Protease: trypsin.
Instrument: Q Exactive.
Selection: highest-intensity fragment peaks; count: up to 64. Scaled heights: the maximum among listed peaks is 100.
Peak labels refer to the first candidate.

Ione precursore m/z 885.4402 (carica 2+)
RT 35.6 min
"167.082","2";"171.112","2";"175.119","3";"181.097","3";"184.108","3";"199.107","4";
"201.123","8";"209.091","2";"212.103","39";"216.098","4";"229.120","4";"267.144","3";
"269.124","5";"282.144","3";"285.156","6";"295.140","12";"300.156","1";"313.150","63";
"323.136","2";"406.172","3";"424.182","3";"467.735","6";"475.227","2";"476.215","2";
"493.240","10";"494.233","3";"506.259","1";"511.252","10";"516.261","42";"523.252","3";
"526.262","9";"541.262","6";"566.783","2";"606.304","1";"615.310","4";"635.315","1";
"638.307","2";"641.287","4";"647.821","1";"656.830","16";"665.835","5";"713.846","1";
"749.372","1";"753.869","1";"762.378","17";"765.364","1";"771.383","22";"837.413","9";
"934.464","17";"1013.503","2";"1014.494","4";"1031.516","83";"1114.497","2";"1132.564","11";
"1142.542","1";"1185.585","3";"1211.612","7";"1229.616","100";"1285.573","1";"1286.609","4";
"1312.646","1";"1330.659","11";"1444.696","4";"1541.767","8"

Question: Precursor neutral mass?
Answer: 1768.866 Da, the result of (m/z minus 1.00728) times 2.

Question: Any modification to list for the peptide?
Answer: No, none to report.

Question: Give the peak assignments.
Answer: {"526.262": "y4", "641.287": "y5", "837.413": "y7", "934.464": "y8", "467.735": "y8^2", "1031.516": "y9", "516.261": "y9^2", "1132.564": "y10", "566.783": "y10^2", "1229.616": "y11", "615.310": "y11^2", "1330.659": "y12", "665.835": "y12^2", "1444.696": "y13", "1541.767": "y14", "771.383": "y14^2", "229.120": "b2", "541.262": "b5", "1014.494": "y9-17", "1211.612": "y11-18", "606.304": "y11-18^2", "1312.646": "y12-18", "656.830": "y12-18^2", "713.846": "y13-18^2", "762.378": "y14-18^2", "523.252": "b5-18", "1013.503": "b10-17", "201.123": "a2", "171.112": "internal TP-28", "181.097": "internal TP-18", "184.108": "internal PN-28", "199.107": "internal TP", "212.103": "internal PN", "216.098": "internal NT", "282.144": "internal TPT-18", "295.140": "internal PNT-18", "300.156": "internal TPT", "313.150": "internal PNT", "506.259": "internal PPPVD", "511.252": "internal PNTPT"}

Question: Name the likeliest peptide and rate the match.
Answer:
1. VEPNTPTPPPVDRYTS	almost certain, 99%

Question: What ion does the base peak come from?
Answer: The ion y11 accounts for m/z 1229.616: the last 11 residues (PTPPPVDRYTS), charge 1+.

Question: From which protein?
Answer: Glutamate binding protein of ABC transporter system (FRAAL5714, Q0RDX0), residues 315 to 330.

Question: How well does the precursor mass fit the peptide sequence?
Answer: Expected m/z 885.4389; deviation +1.5 ppm.

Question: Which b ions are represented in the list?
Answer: b2 and b5.